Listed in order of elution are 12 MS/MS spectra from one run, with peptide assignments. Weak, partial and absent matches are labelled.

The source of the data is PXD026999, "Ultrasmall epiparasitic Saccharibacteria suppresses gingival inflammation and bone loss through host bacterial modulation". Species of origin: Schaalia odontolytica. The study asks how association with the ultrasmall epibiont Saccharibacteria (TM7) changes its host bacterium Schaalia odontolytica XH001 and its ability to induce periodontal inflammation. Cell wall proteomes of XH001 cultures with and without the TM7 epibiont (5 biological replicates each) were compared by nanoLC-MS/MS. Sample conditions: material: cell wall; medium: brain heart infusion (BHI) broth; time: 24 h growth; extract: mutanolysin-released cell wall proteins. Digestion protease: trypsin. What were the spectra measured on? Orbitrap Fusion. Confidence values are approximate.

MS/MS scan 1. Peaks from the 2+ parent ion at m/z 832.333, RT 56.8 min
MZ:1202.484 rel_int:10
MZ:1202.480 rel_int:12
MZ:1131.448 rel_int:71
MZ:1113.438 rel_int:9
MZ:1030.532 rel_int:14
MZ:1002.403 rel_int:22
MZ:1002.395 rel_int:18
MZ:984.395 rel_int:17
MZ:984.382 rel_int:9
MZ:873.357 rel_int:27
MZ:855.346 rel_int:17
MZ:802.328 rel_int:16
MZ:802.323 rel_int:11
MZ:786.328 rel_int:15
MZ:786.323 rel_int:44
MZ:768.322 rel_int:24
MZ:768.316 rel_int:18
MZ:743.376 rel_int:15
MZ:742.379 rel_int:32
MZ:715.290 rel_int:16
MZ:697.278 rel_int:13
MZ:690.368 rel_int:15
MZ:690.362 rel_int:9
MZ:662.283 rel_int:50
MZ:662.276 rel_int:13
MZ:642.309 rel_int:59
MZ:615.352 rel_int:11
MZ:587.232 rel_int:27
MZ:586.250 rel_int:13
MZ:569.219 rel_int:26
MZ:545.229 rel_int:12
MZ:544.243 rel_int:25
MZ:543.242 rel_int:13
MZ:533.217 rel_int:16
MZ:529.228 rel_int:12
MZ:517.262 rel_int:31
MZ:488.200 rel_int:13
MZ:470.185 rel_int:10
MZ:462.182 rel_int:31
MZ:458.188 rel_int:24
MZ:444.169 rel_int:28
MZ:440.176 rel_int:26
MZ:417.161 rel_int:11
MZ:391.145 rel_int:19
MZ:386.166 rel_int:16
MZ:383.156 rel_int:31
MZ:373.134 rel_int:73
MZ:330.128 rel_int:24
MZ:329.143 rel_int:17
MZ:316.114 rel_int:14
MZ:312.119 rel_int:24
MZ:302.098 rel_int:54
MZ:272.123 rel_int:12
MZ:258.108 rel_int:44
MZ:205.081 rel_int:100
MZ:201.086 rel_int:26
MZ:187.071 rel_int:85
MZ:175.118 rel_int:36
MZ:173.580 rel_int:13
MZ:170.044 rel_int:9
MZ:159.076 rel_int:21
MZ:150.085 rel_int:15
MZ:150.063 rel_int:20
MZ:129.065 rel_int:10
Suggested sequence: EAEAGEQASEEAAGEDA (very high)
What each peak is:
205.08  y2
391.15  y4
462.18  y5
533.22  y6
201.09  b2
330.13  b3
458.19  b5
587.23  b6
715.29  b7
786.33  b8
873.36  b9
1002.40  b10
1131.45  b11
1202.48  b12
187.07  y2-H2O
316.11  y3-H2O
373.13  y4-H2O
444.17  y5-H2O
312.12  b3-H2O
383.16  b4-H2O
440.18  b5-H2O
569.22  b6-H2O
697.28  b7-H2O
768.32  b8-H2O
855.35  b9-H2O
984.40  b10-H2O
1113.44  b11-H2O
129.07  internal-AG
159.08  internal-AS
258.11  internal-EQ
272.12  internal-AEA
302.10  internal-GED
329.14  internal-EQA
386.17  internal-AGEQ
417.16  internal-ASEE

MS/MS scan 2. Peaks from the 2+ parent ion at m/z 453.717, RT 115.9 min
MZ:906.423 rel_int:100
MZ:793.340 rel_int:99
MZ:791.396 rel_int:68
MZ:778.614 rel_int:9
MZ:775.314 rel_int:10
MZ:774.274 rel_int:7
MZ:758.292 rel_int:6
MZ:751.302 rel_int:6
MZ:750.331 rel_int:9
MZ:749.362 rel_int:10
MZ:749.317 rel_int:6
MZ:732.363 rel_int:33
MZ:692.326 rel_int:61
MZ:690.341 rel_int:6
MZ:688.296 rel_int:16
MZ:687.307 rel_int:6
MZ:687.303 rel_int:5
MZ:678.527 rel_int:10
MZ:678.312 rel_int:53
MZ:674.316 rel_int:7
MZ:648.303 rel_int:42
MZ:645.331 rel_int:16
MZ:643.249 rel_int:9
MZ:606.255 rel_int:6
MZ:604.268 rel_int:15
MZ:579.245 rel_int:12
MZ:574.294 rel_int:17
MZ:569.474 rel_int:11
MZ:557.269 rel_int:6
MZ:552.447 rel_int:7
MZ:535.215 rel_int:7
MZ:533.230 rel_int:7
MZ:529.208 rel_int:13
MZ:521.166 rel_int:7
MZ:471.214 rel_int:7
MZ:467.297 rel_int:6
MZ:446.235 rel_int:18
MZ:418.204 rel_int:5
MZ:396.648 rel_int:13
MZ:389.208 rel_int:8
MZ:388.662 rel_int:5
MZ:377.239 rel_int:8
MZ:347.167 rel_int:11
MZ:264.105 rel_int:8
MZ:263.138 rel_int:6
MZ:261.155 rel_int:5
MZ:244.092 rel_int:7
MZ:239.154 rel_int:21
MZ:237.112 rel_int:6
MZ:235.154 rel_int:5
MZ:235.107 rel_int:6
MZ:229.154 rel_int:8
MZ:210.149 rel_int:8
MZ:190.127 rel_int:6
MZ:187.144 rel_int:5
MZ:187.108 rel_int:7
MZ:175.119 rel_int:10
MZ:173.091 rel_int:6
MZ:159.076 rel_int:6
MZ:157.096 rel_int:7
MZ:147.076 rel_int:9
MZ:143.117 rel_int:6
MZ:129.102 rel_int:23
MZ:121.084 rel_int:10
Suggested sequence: SSSAQVGDR (high)
What each peak is:
175.12  y1
347.17  y3
446.24  y4
574.29  y5
645.33  y6
732.36  y7
557.27  y5-NH3
244.09  b3-H2O
147.08  a2
906.42  precursor

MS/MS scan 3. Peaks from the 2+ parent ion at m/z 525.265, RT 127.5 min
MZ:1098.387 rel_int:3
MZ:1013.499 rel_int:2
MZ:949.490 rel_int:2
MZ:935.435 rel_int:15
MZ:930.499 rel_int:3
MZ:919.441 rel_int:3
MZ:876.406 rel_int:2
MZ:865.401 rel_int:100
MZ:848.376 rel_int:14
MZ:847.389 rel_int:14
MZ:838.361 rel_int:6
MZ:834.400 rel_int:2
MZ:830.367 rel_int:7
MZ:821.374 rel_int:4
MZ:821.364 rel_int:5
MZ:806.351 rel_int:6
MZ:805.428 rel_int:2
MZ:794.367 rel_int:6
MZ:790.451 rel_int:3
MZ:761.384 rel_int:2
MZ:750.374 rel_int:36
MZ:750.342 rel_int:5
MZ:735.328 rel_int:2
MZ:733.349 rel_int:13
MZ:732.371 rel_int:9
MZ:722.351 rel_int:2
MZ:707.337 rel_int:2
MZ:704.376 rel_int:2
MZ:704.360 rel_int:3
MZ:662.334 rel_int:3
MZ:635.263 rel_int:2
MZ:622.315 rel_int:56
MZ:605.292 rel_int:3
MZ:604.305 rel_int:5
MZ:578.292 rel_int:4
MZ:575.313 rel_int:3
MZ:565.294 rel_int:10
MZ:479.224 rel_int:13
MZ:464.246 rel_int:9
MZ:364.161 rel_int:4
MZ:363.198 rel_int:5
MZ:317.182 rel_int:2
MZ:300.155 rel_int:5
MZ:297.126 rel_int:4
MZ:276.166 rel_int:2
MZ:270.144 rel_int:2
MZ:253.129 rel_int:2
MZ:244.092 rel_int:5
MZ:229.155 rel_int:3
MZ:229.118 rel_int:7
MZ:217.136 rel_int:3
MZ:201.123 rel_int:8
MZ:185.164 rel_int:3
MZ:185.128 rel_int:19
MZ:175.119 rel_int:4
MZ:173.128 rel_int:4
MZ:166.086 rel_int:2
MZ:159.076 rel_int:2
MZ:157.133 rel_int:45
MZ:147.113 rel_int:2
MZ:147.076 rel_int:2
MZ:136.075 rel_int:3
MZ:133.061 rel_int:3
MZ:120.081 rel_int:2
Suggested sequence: AIDQGTTSTR (very high)
What each peak is:
175.12  y1
276.17  y2
363.20  y3
464.25  y4
565.29  y5
622.32  y6
750.37  y7
865.40  y8
185.13  b2
300.16  b3
604.31  y6-H2O
605.29  y6-NH3
733.35  y7-NH3
847.39  y8-H2O
848.38  y8-NH3
157.13  a2
159.08  internal-GT
201.12  internal-ID-CO
229.12  internal-ID
244.09  internal-DQ

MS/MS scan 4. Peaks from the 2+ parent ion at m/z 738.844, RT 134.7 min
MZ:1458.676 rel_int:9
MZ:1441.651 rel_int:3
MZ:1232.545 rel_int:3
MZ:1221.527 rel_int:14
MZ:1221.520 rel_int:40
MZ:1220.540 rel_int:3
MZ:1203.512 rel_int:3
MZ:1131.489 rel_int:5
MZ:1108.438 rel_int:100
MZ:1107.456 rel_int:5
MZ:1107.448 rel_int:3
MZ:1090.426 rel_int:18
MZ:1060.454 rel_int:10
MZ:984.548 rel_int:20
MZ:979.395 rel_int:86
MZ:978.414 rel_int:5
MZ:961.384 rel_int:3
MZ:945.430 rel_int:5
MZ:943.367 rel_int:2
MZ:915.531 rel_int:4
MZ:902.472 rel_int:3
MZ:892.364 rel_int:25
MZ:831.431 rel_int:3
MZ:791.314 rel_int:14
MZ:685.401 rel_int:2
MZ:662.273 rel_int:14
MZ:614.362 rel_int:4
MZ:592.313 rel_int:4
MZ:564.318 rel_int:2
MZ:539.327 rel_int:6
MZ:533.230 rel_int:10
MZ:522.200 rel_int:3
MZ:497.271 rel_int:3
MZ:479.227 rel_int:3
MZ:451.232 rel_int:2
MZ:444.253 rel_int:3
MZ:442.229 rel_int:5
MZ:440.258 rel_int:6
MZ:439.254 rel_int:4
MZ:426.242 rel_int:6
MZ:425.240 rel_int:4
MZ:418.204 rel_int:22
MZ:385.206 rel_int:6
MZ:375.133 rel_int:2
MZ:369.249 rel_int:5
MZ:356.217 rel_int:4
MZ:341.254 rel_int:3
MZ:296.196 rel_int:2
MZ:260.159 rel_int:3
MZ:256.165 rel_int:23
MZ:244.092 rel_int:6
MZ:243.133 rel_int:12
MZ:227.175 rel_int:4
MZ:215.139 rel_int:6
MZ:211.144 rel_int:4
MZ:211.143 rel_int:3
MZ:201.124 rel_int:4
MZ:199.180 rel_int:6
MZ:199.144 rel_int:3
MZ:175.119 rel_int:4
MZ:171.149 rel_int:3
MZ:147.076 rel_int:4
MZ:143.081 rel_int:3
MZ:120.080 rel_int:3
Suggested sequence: ATATADGGYSFEGTK picked at isotope +1 (low)
What each peak is:
945.43  y9
1060.45  y10
1131.49  y11
1232.55  y12
120.08  Imm-F

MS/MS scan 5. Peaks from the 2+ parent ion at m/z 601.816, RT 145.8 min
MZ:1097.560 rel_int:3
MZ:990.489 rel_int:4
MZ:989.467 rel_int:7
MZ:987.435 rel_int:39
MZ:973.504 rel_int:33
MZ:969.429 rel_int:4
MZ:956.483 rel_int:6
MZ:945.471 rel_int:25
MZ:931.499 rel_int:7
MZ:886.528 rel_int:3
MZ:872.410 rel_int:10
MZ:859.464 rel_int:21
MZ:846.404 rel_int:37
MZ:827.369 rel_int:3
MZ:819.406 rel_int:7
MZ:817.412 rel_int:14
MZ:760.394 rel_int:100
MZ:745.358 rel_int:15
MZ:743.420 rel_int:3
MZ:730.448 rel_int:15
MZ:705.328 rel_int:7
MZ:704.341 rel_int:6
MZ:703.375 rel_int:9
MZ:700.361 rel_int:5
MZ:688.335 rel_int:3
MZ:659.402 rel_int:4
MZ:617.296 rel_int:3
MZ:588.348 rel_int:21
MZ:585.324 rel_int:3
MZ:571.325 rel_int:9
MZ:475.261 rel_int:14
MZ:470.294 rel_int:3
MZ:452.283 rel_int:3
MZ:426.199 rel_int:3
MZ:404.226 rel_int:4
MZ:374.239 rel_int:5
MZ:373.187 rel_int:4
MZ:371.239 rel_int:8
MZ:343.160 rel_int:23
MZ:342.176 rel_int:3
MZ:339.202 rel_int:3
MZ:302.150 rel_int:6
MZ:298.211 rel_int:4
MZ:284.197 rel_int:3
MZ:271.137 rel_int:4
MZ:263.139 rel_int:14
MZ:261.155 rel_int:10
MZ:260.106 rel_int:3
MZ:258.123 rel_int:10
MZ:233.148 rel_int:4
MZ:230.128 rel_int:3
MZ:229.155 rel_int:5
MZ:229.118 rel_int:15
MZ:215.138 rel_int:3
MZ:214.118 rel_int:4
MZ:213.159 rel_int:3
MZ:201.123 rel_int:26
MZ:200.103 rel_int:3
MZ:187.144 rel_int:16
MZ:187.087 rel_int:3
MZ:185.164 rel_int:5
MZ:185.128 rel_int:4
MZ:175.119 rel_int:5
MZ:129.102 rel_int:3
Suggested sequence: DINVGDIAAGTR picked at isotope +1 (very high)
What each peak is:
175.12  y1
404.23  y4
475.26  y5
588.35  y6
703.38  y7
760.39  y8
859.46  y9
973.50  y10
229.12  b2
343.16  b3
571.33  y6-NH3
956.48  y10-NH3
201.12  a2
185.13  internal-IA
200.10  internal-AAG
214.12  internal-NV
271.14  internal-NVG

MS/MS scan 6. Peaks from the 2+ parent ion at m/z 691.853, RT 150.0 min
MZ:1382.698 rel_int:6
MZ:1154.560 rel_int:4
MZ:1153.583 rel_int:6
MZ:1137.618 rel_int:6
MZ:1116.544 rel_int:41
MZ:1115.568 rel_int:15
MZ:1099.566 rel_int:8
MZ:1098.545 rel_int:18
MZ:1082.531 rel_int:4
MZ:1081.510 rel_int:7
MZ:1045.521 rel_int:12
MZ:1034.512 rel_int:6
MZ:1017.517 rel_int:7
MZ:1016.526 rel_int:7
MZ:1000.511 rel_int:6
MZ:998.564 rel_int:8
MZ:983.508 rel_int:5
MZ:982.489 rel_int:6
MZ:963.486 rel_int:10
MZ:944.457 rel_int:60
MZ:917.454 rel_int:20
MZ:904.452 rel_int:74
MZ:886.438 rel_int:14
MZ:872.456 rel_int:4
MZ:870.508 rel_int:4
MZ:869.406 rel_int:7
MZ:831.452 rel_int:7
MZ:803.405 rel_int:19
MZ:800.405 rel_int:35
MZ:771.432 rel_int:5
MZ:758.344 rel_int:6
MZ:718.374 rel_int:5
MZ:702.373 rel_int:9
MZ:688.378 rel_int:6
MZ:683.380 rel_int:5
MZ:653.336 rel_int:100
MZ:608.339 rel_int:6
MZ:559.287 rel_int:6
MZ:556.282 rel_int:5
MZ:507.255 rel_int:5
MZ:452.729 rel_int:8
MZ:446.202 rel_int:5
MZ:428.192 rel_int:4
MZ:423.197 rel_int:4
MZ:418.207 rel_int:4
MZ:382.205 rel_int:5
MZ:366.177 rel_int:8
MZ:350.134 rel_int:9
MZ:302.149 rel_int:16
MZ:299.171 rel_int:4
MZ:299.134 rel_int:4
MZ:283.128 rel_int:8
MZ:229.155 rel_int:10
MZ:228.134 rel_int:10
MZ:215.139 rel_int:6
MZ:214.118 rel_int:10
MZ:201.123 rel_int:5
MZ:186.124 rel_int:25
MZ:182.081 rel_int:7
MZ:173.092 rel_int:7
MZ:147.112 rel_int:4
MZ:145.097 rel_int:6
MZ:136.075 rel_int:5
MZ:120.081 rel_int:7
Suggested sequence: DLHVSVETAEGPK picked at isotope +1 (low)
What each peak is:
147.11  y1
917.45  y9
1016.53  y10
1153.58  y11
366.18  b3
1081.51  b10
201.12  a2

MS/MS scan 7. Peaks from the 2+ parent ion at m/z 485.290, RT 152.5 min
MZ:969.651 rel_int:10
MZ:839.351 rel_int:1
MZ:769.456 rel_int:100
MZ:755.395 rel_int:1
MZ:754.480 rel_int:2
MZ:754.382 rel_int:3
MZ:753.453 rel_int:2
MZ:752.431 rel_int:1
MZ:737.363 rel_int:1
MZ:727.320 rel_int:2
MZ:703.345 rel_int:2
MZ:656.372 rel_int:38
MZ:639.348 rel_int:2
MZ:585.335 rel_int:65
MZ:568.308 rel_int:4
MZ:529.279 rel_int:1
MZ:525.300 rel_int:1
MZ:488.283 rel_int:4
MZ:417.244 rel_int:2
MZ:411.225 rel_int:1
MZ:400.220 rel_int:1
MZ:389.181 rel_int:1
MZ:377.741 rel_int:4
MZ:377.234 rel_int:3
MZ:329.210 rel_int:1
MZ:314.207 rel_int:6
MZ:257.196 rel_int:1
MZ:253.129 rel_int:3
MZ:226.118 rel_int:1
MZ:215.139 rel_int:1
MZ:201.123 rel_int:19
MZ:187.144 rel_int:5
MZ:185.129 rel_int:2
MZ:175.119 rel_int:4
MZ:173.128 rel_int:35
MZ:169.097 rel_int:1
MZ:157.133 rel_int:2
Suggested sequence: TVIAPALER (very high)
What each peak is:
175.12  y1
417.24  y3
488.28  y4
585.34  y5
656.37  y6
769.46  y7
201.12  b2
314.21  b3
400.22  y3-NH3
568.31  y5-NH3
639.35  y6-NH3
752.43  y7-NH3
173.13  a2
157.13  internal-IA-CO
169.10  internal-AP
185.13  internal-IA
411.23  internal-PALE

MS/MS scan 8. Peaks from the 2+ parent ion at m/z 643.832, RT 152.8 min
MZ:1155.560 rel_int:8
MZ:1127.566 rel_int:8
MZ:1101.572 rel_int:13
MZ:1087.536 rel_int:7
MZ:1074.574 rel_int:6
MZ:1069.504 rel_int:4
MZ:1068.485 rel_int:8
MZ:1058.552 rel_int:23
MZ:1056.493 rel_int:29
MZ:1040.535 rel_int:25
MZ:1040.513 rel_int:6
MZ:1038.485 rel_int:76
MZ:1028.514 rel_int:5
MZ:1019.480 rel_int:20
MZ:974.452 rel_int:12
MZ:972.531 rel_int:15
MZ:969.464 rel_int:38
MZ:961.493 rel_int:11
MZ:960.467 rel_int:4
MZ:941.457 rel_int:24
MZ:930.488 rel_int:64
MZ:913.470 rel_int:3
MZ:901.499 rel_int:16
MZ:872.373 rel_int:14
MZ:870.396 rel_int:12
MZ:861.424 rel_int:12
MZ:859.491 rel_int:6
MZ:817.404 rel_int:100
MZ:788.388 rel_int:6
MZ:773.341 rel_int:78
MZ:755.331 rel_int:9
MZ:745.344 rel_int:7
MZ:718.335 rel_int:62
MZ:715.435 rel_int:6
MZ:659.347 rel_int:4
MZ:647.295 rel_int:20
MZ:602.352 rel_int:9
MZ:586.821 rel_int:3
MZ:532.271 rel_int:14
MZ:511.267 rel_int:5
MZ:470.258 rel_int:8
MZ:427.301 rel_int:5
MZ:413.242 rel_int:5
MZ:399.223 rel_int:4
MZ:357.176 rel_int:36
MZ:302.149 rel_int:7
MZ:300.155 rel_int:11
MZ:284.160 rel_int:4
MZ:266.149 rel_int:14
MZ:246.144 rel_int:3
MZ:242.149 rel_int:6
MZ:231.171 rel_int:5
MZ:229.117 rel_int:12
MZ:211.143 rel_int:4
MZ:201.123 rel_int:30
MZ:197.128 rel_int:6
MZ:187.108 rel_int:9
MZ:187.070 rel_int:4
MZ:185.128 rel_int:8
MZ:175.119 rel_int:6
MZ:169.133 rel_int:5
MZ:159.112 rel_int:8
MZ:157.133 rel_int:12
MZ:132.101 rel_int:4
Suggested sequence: DIQIVADEIDR (very high)
What each peak is:
175.12  y1
532.27  y4
647.30  y5
718.34  y6
817.40  y7
930.49  y8
1058.55  y9
229.12  b2
357.18  b3
470.26  b4
1040.54  y9-H2O
201.12  a2
187.07  internal-AD
242.15  internal-IQ
399.22  internal-IVAD

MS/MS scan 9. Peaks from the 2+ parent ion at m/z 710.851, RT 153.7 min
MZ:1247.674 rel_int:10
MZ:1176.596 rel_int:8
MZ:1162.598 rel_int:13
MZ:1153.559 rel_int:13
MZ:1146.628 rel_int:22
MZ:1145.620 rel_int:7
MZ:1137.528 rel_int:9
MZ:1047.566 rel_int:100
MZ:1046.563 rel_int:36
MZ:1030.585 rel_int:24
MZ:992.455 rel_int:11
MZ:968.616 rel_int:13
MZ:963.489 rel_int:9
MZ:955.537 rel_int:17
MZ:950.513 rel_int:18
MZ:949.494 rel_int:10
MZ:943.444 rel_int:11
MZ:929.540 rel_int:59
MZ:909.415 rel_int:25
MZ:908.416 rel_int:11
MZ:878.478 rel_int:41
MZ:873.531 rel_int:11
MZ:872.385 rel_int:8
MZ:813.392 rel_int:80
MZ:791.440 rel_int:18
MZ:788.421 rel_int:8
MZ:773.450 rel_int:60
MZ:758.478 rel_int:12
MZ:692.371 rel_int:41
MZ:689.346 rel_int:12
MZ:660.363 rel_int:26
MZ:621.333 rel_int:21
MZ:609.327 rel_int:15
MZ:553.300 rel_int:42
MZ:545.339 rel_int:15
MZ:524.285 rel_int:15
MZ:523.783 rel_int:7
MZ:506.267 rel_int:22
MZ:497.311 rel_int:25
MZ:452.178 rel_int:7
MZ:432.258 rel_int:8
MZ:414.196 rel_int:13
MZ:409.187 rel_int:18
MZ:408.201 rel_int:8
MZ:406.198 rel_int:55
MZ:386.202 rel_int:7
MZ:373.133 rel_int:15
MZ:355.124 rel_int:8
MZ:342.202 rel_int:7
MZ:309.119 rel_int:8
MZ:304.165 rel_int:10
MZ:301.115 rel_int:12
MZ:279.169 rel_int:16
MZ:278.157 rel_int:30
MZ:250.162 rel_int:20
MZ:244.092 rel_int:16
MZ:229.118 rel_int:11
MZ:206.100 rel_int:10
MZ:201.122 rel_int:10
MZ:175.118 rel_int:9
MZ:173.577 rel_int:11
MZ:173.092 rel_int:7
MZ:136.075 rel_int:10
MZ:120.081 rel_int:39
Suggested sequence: EGADPASVAFEAVR picked at isotope +2 (very high)
What each peak is:
175.12  y1
621.33  y5
692.37  y6
791.44  y7
878.48  y8
1046.56  y10
523.78  y10(2+)
373.13  b4
355.12  b4-H2O
452.18  b5-H2O
120.08  Imm-F
524.29  y10(2+) iso1
1047.57  y10 iso1

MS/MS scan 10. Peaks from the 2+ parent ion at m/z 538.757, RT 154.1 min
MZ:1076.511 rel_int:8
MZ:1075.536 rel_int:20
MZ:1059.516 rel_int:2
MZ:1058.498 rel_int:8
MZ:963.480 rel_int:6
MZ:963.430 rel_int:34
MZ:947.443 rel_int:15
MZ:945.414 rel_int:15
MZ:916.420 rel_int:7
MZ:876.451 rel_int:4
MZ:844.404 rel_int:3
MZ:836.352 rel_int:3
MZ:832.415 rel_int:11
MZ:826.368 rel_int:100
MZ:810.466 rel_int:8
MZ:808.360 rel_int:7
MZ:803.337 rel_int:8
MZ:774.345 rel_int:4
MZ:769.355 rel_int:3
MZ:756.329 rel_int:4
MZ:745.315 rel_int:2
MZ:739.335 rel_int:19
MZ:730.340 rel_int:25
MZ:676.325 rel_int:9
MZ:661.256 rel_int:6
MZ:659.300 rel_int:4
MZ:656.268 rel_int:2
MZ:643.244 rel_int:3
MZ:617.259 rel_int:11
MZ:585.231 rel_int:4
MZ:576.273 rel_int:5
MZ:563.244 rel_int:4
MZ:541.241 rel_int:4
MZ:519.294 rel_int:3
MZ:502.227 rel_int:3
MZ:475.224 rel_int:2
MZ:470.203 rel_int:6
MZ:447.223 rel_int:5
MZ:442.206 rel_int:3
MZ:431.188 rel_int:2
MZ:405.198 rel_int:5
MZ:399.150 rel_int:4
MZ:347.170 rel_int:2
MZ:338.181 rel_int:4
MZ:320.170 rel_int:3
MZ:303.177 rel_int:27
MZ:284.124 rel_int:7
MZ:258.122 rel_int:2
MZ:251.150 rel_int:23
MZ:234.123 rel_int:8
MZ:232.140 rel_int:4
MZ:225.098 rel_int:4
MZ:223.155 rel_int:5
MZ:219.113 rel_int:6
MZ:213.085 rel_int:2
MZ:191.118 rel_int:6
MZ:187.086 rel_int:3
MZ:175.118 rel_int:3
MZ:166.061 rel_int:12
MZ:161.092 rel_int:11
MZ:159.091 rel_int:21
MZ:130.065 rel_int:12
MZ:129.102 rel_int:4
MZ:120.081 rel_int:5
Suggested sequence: IHSYTGDQR (high)
What each peak is:
175.12  y1
303.18  y2
475.22  y4
576.27  y5
739.34  y6
826.37  y7
963.43  y8
251.15  b2
338.18  b3
774.35  b7
808.36  y7-H2O
945.41  y8-H2O
320.17  b3-H2O
756.33  b7-H2O
223.16  a2
1076.51  precursor
225.10  internal-HS

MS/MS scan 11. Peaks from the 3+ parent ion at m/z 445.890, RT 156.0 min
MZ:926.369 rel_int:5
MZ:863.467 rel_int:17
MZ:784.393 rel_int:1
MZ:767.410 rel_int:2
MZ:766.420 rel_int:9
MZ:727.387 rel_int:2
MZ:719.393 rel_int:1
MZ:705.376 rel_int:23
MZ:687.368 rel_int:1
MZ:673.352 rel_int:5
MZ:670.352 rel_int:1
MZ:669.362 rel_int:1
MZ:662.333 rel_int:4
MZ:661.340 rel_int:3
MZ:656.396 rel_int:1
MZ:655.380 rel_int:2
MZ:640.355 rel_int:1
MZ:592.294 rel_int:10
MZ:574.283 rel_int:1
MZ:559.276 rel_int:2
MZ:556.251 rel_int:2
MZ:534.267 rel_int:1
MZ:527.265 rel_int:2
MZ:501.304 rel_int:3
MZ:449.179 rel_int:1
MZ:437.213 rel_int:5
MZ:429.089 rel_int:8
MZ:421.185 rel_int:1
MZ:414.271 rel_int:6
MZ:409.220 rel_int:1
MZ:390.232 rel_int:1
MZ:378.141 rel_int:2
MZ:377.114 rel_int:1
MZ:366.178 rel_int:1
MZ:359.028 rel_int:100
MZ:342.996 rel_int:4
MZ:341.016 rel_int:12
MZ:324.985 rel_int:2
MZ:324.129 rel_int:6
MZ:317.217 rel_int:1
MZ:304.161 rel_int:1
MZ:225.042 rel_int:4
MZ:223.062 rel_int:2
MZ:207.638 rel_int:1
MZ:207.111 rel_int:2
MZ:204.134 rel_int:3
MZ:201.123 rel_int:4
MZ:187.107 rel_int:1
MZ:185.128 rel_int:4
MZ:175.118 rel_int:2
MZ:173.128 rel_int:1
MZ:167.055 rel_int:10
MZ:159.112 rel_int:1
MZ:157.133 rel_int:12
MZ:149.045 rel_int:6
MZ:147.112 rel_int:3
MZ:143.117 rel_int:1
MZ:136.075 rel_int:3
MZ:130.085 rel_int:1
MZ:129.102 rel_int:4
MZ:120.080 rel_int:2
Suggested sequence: ADHLPEGDSPLGK (high)
What each peak is:
147.11  y1
204.13  y2
317.22  y3
159.11  y3(2+)
414.27  y4
207.64  y4(2+)
501.30  y5
673.35  y7
324.13  b3
437.21  b4
534.27  b5
129.10  y1-H2O
130.09  y1-NH3
187.11  y2-NH3
784.39  y8-H2O
409.22  a4

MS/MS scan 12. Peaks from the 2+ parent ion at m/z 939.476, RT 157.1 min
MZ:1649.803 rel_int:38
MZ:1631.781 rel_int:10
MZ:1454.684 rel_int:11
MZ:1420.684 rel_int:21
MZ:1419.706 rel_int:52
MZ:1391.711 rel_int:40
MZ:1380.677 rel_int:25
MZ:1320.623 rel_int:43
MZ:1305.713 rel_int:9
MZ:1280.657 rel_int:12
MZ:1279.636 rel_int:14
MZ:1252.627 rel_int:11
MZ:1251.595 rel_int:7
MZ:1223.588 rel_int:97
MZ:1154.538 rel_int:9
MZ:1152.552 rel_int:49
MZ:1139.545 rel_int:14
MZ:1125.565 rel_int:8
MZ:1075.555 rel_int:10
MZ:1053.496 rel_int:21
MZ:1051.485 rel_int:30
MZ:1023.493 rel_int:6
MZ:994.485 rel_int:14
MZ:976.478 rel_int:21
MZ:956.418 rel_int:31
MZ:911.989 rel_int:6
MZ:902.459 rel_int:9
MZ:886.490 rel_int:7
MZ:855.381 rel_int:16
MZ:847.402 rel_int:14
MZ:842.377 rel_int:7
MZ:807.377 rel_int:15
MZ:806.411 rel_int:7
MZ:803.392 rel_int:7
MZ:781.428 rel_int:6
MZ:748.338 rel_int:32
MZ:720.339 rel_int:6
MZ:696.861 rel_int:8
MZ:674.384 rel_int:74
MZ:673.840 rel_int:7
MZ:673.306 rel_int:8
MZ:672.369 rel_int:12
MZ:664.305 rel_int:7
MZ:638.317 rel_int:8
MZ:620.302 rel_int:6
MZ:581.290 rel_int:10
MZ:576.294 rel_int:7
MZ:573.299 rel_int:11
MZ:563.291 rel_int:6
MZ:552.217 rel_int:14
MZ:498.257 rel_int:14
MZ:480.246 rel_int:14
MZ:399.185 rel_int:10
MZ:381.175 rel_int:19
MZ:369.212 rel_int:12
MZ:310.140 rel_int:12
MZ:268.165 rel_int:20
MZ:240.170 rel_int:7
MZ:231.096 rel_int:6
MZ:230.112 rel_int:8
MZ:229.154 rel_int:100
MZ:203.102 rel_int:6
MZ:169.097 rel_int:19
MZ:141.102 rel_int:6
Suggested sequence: ETPAVTGFVGDQHNPVPL (high)
What each peak is:
229.15  y2
976.48  y9
1075.56  y10
1279.64  y12
1380.68  y13
231.10  b2
399.19  b4
498.26  b5
803.39  b8
902.46  b9
1649.80  b16
310.14  b3-H2O
381.18  b4-H2O
480.25  b5-H2O
581.29  b6-H2O
638.32  b7-H2O
1631.78  b16-H2O
203.10  a2
268.17  internal-PAV
369.21  internal-TPAV
573.30  internal-PAVTGF